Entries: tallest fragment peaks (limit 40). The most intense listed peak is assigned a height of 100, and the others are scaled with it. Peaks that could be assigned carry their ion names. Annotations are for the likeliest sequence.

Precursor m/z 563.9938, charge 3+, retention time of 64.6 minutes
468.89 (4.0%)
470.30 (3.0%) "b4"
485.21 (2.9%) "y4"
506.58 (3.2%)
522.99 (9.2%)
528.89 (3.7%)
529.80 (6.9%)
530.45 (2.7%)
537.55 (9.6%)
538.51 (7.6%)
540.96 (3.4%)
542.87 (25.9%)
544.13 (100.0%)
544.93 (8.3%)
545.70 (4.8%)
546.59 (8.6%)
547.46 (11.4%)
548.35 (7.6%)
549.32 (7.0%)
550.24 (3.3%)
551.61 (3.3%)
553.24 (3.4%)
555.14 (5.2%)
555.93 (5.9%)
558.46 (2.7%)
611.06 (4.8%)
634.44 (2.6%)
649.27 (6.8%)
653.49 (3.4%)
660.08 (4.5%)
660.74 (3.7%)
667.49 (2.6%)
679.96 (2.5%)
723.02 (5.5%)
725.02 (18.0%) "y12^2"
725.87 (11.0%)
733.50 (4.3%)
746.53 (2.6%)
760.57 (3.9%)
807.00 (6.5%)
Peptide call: [+57.0215]-LAEVGRVYLFLQPK - tentative

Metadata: Digestion was done with trypsin. Fragmented by CID. Fragment m/z values are accurate only to about 0.5.